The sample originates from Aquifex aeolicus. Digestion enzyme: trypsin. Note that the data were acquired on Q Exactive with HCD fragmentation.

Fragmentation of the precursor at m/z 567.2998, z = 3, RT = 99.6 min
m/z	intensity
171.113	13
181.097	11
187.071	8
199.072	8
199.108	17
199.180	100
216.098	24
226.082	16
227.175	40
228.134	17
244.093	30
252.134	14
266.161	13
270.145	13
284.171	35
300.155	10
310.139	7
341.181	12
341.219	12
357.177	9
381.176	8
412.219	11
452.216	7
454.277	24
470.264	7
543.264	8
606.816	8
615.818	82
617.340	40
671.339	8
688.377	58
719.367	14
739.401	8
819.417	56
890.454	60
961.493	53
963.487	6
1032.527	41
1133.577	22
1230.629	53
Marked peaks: {"y2": 284.171, "y4": 454.277, "y5": 617.340, "y6": 688.377, "y7": 819.417, "y8": 890.454, "y9": 961.493, "y10": 1032.527, "y11": 1133.577, "y12": 1230.629, "y12++": 615.818, "b2": 227.175, "b3": 341.219, "b4": 470.264, "b7": 739.401, "y2-H2O": 266.161, "y12-H2O++": 606.816, "a2": 199.180, "internal GL": 171.113, "internal PT-H2O": 181.097, "internal PT": 199.108, "internal NE-CO": 216.098, "internal NE-H2O": 226.082, "internal LN": 228.134, "internal NE": 244.093, "internal PTA-H2O": 252.134, "internal PTA": 270.145, "internal PTAA": 341.181, "internal LNE": 357.177, "internal PTAAA": 412.219}
Best match: ILNEPTAAAMAYGLHK (secure, 99%)
Chemical formula: C76H122N20O22S
Theoretical neutral mass: 1698.8763 Da
Intensity explained: 92%
Backbone bonds with an ion: 12 of 15
From protein: Chaperone protein DnaK (dnaK, O67118)
Residues: 172-187
Protein's organism: Aquifex aeolicus
Order not fixed by the main ion series: G13-L14, H15-K16